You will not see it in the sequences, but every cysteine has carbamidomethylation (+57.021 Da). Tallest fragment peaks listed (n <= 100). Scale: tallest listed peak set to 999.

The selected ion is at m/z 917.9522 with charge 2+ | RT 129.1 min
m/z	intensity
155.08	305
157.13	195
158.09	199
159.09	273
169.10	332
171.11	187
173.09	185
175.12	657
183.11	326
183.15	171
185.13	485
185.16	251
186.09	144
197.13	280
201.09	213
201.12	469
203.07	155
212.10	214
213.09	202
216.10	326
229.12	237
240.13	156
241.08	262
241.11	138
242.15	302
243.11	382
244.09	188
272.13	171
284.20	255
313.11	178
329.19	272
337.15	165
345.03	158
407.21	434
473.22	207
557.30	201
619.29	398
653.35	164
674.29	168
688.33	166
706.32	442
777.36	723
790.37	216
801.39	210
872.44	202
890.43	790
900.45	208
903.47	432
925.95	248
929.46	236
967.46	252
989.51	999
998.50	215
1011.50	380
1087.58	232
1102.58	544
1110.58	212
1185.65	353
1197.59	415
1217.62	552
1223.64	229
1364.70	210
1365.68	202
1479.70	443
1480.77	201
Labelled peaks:
mz,ion
158.09,y1-NH3
175.12,y1
243.11,b3
284.20,VIA internal
407.21,y3
619.29,y5
706.32,y6
777.36,y7
872.44,y8-H2O
890.43,y8
989.51,y9
1102.58,y10
1217.62,y11
1364.70,y12
1479.70,y13
Sequences that fit:
* AGNLDFDIVIASPDTMR	high
Mods: none
Theoretical neutral mass: 1833.8931 Da
Explained intensity: 37%
Cleavages seen: 12 of 16
Protein: Large ribosomal subunit protein uL1 (rplA, Q1LI17)
Residues: 106-122
Neutral mass: 1833.890 Da

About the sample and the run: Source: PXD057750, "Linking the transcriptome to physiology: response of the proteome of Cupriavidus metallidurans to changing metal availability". The sample was obtained from Cupriavidus metallidurans CH34. Recorded for this sample: medium: Tris-buffered mineral salt medium with sodium gluconate. Cleaved with trypsin. The instrument was Orbitrap Exploris 480, and the fragmentation method was HCD.